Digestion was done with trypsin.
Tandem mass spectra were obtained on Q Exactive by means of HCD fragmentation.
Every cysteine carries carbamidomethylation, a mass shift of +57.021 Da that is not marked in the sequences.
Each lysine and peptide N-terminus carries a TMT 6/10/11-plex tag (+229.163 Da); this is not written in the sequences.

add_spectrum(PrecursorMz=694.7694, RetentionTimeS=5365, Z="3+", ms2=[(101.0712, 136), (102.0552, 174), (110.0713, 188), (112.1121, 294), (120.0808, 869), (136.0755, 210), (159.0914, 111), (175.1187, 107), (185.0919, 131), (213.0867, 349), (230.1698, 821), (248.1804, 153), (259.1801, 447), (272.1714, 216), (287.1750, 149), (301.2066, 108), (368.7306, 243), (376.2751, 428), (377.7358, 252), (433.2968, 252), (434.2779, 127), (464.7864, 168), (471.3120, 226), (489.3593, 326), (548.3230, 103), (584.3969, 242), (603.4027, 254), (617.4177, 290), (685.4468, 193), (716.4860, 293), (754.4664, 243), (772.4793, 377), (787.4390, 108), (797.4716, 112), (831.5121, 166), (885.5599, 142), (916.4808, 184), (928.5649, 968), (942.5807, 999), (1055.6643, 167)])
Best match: ALGLTSLGIVPDLNKL, secure
Modifications: only the fixed ones; Molecular formula: C90[13C]8H170N20[15N]2O26; Monoisotopic mass: 2081.2866 Da; Precursor mass error: -0.1 ppm; Matched intensity: 55%; Backbone bonds with an ion: 13 of 15; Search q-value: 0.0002; Observed mass: 2081.286 Da
Matched peaks: 489.36 is y2, 603.40 is y3, 716.49 is y4, 831.51 is y5, 928.56 is y6, 464.79 is y6(2+), 301.21 is b1, 471.31 is b3, 584.40 is b4, 685.45 is b5, 772.48 is b6, 885.56 is b7, 942.58 is b8, 1055.66 is b9, 754.47 is b6-H2O, 185.09 is int(PD-CO), 213.09 is int(PD), 797.47 is int(PDLNK), 230.17 is tag ion